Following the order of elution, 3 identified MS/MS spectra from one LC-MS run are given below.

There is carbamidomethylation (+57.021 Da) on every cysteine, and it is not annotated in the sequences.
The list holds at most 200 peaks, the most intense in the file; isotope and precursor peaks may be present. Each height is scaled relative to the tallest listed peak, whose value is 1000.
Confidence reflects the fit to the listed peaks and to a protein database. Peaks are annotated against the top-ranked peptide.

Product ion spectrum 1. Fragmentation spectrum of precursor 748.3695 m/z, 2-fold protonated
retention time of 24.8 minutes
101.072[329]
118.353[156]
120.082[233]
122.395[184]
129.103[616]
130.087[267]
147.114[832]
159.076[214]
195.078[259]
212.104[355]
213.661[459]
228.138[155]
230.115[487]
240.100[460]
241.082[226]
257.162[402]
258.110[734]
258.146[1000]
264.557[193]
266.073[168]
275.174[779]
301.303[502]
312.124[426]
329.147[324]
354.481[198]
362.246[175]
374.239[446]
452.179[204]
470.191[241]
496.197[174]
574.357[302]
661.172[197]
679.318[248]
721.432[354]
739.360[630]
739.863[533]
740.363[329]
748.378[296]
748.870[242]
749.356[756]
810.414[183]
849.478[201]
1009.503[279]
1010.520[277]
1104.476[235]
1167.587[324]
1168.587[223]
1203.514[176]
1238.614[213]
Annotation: 147.114 = y1, 275.174 = y2, 374.239 = y3, 574.357 = y5, 721.432 = y6, 849.478 = y7, 1009.503 = y8, 1167.587 = y10, 1238.614 = y11, 258.110 = b2, 329.147 = b3, 129.103 = y1-H2O, 130.087 = y1-NH3, 257.162 = y2-H2O, 258.146 = y2-NH3, 240.100 = b2-H2O, 241.082 = b2-NH3, 312.124 = b3-NH3, 470.191 = b5-NH3, 1104.476 = b10-H2O, 101.072 = a1, 230.115 = a2, 739.360 = precursor-H2O++, 159.076 = internal GT, 120.082 = imm. F, 739.863 = precursor-H2O++ iso1, 740.363 = precursor-H2O++ iso2, 1168.587 = y10 iso1
Peptide call: QEAGTCQFSLVQK, confident
Formula: C63H102N18O22S
Cleavages seen: 9 of 12
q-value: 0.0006
Neutral mass: 1494.724 Da

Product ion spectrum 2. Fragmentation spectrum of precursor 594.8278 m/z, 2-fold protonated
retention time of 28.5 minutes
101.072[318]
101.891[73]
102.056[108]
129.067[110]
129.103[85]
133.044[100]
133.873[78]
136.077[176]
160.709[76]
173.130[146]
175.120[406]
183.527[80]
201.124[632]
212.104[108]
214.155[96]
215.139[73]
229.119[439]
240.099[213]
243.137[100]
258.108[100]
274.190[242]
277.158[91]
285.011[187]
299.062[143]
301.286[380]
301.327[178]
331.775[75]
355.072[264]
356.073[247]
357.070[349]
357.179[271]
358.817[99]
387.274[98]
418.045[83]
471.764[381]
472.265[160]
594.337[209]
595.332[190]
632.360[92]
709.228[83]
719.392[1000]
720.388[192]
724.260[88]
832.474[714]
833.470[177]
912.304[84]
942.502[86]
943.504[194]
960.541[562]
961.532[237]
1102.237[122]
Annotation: 175.120 = y1, 274.190 = y2, 387.274 = y3, 632.360 = y5, 719.392 = y6, 832.474 = y7, 960.541 = y8, 229.119 = b2, 357.179 = b3, 943.504 = y8-NH3, 471.764 = y8-H2O++, 201.124 = a2, 240.099 = internal EQ-H2O, 258.108 = internal EQ, 101.072 = imm. Q, 102.056 = imm. E, 472.265 = y8-H2O++ iso1, 833.470 = y7 iso1
Peptide call: VEQLSNMIVR, confident
Formula: C50H89N15O16S
Cleavages seen: 7 of 9
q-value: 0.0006
Neutral mass: 1187.641 Da

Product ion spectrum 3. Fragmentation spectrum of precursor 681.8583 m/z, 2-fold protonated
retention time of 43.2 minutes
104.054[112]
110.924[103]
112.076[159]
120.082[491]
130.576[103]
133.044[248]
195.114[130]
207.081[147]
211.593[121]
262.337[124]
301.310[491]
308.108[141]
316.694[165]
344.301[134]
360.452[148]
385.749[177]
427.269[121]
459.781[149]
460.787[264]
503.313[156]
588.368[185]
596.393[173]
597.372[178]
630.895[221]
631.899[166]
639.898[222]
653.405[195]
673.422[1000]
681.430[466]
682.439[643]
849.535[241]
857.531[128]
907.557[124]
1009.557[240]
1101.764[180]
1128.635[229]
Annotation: 207.081 = y2, 596.393 = b6, 653.405 = b7, 849.535 = b9, 1009.557 = b10, 104.054 = imm. M, 120.082 = imm. F, 133.044 = imm. C(cam)
Peptide call: RGGVLLGPVCFMG, probable
Formula: C60H99N17O15S2
Cleavages seen: 5 of 12
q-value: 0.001
Neutral mass: 1361.702 Da

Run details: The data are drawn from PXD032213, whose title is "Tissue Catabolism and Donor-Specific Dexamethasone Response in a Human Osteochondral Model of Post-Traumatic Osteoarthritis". Sample organism: Homo sapiens. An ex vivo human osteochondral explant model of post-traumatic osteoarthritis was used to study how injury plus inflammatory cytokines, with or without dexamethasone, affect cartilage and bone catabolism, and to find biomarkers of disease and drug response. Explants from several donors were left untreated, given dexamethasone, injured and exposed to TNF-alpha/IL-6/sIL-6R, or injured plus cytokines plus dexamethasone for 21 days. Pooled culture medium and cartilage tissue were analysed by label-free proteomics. Recorded for this sample: material: explant culture medium; clinical group: normal (Collins grade 0-1); treatment: no treatment; time: pooled medium days 3-21; medium: low-glucose phenol red-free DMEM. The protein sample was treated with trypsin for digestion. Mass spectrometer Q Exactive HF-X, fragmentation HCD.